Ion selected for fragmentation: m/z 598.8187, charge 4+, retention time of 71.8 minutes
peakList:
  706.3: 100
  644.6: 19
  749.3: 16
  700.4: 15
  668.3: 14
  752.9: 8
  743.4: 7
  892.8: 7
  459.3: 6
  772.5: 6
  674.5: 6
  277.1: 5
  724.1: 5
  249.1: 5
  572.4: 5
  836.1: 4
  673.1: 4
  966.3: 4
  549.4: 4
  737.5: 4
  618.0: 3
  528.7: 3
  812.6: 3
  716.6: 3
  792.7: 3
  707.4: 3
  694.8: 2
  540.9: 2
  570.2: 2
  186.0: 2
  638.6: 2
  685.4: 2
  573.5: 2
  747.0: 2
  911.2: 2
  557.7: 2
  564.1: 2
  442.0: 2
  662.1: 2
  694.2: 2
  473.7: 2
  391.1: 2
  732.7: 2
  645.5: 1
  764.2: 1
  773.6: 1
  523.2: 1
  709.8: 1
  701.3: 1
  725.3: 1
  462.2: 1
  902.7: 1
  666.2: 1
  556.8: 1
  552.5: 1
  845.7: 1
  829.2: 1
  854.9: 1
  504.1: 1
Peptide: FENAFLSHVIS[Dehydrated]QHQSLLGNIR 0.75; FENAFLSHVISQHQS[Dehydrated]LLGNIR 0.10
Species: Mus musculus
Labelled peaks for the leading candidate: 277.1 = b(2); 459.3 = y(4); 572.4 = y(5); 573.5 = y(5) M+1; 618.0 = y(11)++; 644.6 = y(17)+++; 668.3 = y(18)+++; 674.5 = y(12)++; 685.4 = y(6); 700.4 = y(19)-H2O+++; 706.3 = y(19)+++; 724.1 = y(13)++; 747.0 = b(13)++; 749.3 = y(20)+++; 772.5 = y(7); 773.6 = y(7) M+1; 792.7 = y(14)++; 836.1 = y(15)++; 892.8 = y(16)++; 911.2 = b(16)++; 966.3 = y(17)++

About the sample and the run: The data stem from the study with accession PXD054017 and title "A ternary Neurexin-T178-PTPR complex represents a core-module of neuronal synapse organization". Species in the dataset: Mus musculus and Rattus norvegicus. Conditions of this sample: material: brain membrane fraction; treatment: affinity purification with anti-NRX1-3; method: Orbitrap Elite, CID top10. Protein cleavage by trypsin. The fragment scans are low resolution (about ±0.5 m/z).